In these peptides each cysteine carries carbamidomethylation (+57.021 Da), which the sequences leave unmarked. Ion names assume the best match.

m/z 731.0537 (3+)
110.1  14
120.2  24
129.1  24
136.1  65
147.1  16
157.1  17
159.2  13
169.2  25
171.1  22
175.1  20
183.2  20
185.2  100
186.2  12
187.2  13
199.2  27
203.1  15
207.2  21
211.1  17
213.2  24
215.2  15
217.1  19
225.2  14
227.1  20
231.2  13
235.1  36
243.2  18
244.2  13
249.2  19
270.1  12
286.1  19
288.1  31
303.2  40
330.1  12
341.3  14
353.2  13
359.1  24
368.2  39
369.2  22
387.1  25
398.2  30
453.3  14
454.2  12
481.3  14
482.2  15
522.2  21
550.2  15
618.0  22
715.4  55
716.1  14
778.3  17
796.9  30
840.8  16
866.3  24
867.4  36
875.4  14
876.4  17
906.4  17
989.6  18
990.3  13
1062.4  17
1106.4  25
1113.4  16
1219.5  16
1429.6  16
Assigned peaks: 136.1 = imm(Y); 157.1 = y1-18; 175.1 = y1; 185.2 = a2; 213.2 = b2; 270.1 = b3; 286.1 = y2-17; 303.2 = y2; 482.2 = b5-18; 715.4 = y12^2; 778.3 = y6; 796.9 = y13^2; 906.4 = y7; 990.3 = y17^2; 1106.4 = y9; 1219.5 = y10; 1429.6 = y12
ID: VIGDDVYPILSLQSCLDKR [very high, 99%]
PTMs: only the fixed ones; Formula: C96H159N25O31S; Theoretical neutral mass: 2190.1355 Da; Error: +1.7 ppm; Share of listed intensity explained: 36%; Cleavages seen: 10 of 18; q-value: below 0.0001; Neutral mass: 2190.139 Da; Order not fixed by the main ion series: V1-I2, D4-V6, P8-I9, S11-L12, S14-D17

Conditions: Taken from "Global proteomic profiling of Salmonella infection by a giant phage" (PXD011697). This sample is of Salmonella phage SPN3US origin. Conditions of this sample: material: cells; medium: M9CA medium with glucose. The protease here was trypsin. Instrument = Orbitrap Fusion Lumos. Expect fragment mass errors of up to 0.5 m/z.